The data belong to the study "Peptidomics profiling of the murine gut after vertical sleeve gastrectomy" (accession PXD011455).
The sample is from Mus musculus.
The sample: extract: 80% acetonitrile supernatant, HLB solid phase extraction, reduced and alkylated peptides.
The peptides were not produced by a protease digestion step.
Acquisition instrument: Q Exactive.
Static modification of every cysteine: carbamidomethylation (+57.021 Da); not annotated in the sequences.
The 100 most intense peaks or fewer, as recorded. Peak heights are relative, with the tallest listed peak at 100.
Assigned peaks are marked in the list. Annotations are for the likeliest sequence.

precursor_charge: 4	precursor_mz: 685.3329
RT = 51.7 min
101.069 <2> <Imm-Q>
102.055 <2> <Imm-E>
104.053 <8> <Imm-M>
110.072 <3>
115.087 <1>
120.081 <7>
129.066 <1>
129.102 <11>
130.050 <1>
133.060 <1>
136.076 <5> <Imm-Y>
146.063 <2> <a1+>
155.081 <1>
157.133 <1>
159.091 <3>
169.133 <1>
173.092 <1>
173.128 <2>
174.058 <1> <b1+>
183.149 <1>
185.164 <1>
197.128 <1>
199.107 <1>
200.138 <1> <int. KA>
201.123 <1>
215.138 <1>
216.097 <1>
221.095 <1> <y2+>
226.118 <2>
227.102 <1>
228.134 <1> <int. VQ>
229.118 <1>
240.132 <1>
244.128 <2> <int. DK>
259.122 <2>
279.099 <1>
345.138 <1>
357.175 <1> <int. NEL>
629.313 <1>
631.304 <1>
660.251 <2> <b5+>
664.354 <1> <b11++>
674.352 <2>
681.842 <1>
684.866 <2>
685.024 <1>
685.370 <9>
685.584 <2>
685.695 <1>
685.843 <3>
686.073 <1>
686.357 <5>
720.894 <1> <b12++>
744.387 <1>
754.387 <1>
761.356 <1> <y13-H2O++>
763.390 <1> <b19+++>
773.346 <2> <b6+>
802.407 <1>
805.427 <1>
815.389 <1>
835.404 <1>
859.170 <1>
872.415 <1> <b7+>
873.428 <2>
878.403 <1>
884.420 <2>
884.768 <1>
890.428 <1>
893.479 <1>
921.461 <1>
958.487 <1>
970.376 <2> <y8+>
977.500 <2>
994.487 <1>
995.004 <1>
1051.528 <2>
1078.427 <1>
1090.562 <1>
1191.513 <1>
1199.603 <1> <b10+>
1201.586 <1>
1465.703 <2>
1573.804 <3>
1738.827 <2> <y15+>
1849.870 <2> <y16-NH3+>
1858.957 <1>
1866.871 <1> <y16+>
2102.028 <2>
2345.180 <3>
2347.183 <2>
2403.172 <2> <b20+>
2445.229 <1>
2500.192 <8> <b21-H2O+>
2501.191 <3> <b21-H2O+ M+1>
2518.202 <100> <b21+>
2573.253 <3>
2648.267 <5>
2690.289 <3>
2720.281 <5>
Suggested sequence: (ac)-MDKNELVQKAKLAEQAERYDDMA, probability 0.90
Mods: acetylation on the N-terminus; Formula: C115H188N32O41S2; Calculated mass: 2737.3051 Da; Error: -1.0 ppm; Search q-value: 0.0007; Measured neutral mass: 2737.302 Da; Order not shown by the fragments: D2-E5, K9-A10, A13-Q15, A16-Y19, M22-A23